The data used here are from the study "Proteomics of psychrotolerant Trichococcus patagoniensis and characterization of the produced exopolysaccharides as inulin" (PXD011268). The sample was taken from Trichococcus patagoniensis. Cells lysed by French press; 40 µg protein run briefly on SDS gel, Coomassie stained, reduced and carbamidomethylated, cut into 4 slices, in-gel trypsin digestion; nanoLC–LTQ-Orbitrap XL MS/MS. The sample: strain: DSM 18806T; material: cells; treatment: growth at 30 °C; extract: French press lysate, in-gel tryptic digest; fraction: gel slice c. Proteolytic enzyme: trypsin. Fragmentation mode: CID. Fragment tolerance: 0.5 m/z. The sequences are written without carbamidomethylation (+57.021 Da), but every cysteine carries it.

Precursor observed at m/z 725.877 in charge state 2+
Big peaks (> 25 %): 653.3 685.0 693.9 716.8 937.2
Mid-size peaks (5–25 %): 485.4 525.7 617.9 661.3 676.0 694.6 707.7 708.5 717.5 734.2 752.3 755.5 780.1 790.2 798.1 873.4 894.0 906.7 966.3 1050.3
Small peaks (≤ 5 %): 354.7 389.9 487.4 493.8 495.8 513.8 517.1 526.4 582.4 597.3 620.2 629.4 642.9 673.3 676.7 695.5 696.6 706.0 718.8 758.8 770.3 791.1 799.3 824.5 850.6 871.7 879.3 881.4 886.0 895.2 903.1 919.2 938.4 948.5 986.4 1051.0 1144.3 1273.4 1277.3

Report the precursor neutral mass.
1449.739 Da = 2 × (m/z − 1.00728).

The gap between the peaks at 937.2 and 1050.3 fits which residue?
Peak-to-peak difference 113.1; matches leucine or isoleucine (L/I), residue mass 113.1.

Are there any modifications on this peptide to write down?
Yes. Reportable: oxidation on M6.

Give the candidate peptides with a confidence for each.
{"ESAIIM(ox)HPAPVNR": 0.99}

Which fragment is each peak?
485.4  y4
653.3  y6
790.2  y7
937.2  y8
1050.3  y9
661.3  b6
798.1  b7
895.2  b8
966.3  b9
780.1  b7-H2O
716.8  parent-H2O(2+)
791.1  y7 iso1
799.3  b7 iso1

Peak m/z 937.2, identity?
m/z 937.2 corresponds to y8, i.e. the last 8 residues (MHPAPVNR), charge 1+.

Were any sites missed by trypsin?
None.

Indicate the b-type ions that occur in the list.
b6, b7, b8 and b9.